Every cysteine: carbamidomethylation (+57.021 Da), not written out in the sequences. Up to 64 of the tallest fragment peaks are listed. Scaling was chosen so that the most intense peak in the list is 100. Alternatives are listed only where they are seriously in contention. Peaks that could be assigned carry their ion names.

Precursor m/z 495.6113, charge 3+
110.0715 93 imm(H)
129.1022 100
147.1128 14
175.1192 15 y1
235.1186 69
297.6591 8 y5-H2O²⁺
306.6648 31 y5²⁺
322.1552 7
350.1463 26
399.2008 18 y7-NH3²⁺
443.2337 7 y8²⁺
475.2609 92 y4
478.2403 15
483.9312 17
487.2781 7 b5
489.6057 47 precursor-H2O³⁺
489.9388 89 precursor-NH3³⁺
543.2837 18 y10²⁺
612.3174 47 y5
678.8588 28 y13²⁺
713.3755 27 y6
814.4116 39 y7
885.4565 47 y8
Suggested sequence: KGTLSIATTHTQAR
Confidence: near certain, 99%
Chemical formula: C62H109N21O21
Calculated monoisotopic mass: 1483.8107 Da
Precursor mass error: +0.9 ppm
Intensity explained: 71%
Bond coverage: 9 of 13
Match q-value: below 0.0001
From protein: Transcriptional dual regulator / CysB-O-acetyl-L-serine (cysB, Q88KG3)
Protein positions: 92-105
Organism: Pseudomonas putida
Measured neutral mass: 1483.812 Da
Order not fixed by the main ion series: G2-L4, T11-A13

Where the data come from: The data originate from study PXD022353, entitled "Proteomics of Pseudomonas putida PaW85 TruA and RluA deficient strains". Source organism: Pseudomonas putida KT2440. Sample details: strain: PaW85 (KT2440 isogenic); material: whole cells; genotype: rluA deletion; medium: M9 glucose + casamino acids; time: mid-log phase. The enzyme used for digestion was trypsin. What were the spectra measured on? LTQ Orbitrap XL.